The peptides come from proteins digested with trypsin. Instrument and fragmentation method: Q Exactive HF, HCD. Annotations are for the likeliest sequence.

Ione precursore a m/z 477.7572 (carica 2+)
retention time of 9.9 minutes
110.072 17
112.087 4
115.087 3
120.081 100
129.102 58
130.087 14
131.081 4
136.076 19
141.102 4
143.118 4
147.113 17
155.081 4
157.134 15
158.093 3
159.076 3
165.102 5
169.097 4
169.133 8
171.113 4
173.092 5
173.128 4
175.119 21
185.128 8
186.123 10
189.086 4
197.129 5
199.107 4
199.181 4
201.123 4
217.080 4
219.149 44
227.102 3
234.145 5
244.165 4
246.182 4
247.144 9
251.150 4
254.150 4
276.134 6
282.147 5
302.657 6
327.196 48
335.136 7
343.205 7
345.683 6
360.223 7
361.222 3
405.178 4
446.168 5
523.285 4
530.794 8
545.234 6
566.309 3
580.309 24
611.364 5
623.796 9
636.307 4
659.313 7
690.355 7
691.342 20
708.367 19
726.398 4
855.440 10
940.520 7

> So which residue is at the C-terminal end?
K, that is, lysine.

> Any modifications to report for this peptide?
No, none.

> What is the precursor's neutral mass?
Taking the proton mass 1.00728 off the m/z and then multiplying by 2 gives 953.500 Da.

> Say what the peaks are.
120.081 → imm. F
129.102 → y1-H2O
130.087 → y1-NH3
136.076 → imm. Y
147.113 → y1
219.149 → a2
246.182 → y2
247.144 → b2
276.134 → internal FQ
282.147 → y5-NH3^2+
335.136 → internal GYN
360.223 → y3
523.285 → y4
580.309 → y5
691.342 → y6-NH3
708.367 → y6
855.440 → y7

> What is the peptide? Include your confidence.
VFQGYNVK 0.99

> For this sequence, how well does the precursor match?
+2.9 ppm, based on a calculated m/z of 477.7558.

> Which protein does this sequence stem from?
Protein MEMO1 (LOC100822041, I1I2P0), residues 141 to 148.

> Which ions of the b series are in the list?
b2.